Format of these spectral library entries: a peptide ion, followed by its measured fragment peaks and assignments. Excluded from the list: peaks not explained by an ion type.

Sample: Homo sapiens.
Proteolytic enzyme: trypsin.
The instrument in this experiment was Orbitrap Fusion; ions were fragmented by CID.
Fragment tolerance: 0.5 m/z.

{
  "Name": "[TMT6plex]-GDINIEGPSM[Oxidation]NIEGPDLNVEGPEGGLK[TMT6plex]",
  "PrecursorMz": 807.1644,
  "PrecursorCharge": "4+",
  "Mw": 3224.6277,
  "peak_list": {"376.25": [22.8, "y1"],"489.47": [12.3, "y2"],"508.54": [7.7, "y8++"],"546.32": [14.1, "y3"],"603.46": [19.7, "y4"],"604.40": [7.6, "y4 13C"],"614.99": [6.6, "y10++"],"725.47": [9.9, "b5-NH3"],"742.40": [10.6, "b5"],"744.04": [100.0, "b12++"],"777.64": [12.8, "y13++"],"829.53": [20.5, "y6"],"854.50": [7.1, "b6-NH3"],"870.67": [49.9, "y15++"],"886.53": [27.1, "y7"],"887.52": [8.4, "y7 13C"],"933.98": [11.1, "b16-H2O++"],"1008.51": [7.1, "b8-NH3"],"1015.59": [18.9, "y8"],"1016.64": [7.3, "y8 13C"],"1047.65": [8.3, "b18-H2O++"],"1106.16": [28.9, "b19++"],"1199.35": [15.2, "b21++"]}
}
Confidence: very strong

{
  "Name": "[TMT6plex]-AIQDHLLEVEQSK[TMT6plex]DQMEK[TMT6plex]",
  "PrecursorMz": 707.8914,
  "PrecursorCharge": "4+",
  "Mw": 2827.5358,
  "peak_list": {"376.27": [19.3, "y1"],"397.79": [52.2, "b5++"],"454.35": [37.7, "b6++"],"505.33": [8.5, "y2"],"510.74": [29.2, "b7++"],"575.49": [51.6, "b8++"],"618.98": [22.4, "y6++"],"625.02": [29.2, "b9++"],"636.38": [11.1, "y3"],"657.52": [28.0, "b4"],"726.69": [19.9, "y8++"],"753.48": [17.2, "b11++"],"764.56": [15.6, "y4"],"775.58": [26.8, "b16+++"],"790.99": [52.8, "y9++"],"794.46": [13.1, "b5"],"840.49": [36.9, "y10++"],"904.94": [36.0, "y11++"],"961.66": [100.0, "y12++"],"1018.37": [22.8, "y13++"]}
}
Confidence: very strong

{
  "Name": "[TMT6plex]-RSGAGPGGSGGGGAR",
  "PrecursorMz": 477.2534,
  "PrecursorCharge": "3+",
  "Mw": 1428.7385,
  "peak_list": {"175.15": [19.1, "y1"],"360.18": [12.3, "y4"],"415.30": [17.1, "y11++"],"417.29": [14.8, "y5"],"561.30": [22.5, "y7"],"564.30": [10.8, "b12++"],"593.05": [78.4, "b13++"],"601.51": [12.7, "b4"],"618.25": [27.3, "y8"],"628.57": [100.0, "b14++"],"641.40": [58.3, "b5-NH3"],"642.28": [19.3, "b5-NH3 13C"],"658.46": [16.0, "b5"],"675.37": [53.1, "y9"],"676.17": [11.7, "y9 13C"]}
}
Confidence: very strong